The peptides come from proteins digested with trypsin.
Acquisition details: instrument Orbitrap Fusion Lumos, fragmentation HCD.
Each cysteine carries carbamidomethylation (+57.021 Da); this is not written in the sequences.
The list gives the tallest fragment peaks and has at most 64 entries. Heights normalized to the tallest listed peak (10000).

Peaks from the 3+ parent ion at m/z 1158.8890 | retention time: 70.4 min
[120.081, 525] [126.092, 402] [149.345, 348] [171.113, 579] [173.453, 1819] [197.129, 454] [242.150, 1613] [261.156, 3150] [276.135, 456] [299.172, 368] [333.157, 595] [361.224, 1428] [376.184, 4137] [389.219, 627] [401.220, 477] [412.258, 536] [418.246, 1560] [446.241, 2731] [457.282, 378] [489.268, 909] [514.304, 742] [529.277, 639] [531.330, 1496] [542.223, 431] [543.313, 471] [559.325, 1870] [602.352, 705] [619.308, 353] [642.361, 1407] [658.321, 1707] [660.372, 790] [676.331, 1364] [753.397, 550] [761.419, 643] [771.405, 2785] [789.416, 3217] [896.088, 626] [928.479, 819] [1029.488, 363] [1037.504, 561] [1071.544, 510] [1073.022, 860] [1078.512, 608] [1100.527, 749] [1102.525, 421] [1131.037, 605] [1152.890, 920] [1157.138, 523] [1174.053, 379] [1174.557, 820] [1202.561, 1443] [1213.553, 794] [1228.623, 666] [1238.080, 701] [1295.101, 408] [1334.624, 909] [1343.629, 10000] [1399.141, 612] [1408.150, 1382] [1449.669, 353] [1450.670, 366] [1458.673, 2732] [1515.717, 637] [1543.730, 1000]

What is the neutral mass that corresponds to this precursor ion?
3473.645 Da, i.e. (m/z − 1.00728) × 3.

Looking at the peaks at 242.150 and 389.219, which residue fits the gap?
A residue mass of 147.068, that of phenylalanine (F), matches the observed gap of 147.069.

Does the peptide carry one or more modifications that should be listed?
Affirmative: deamidation on N32.

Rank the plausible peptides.
  IGAFGLTEPNAGSDAGGTETTALDKGDYYLLN[Deamidated]GGK - 98%

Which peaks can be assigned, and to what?
imm F 120.081; b2 171.113; b3 242.150; y3 261.156; internal-GAF 276.135; internal-GAFG 333.157; a4 361.224; y4 376.184; b4 389.219; a5 418.246; b5 446.241; y5 489.268; a6 531.330; internal-PNAGSD 542.223; b6 559.325; y6 602.352; b7-H2O 642.361; b7 660.372; a8 761.419; b8-H2O 771.405; b8 789.416; y8 928.479; y20^2+ 1037.504; b11 1071.544; y21^2+ 1073.022; y32^3+ 1078.512; y10 1100.527; prec-H2O^3+ 1152.890; y23^2+ 1174.053; y23^2+ M+1 1174.557; y24^2+ 1202.561; y11 1228.623; y25^2+ 1238.080; y26^2+ 1295.101; y27-H2O^2+ 1334.624; y28-H2O^2+ 1399.141; y28^2+ 1408.150; y29-H2O^2+ 1449.669; b17 1515.717; y31^2+ 1543.730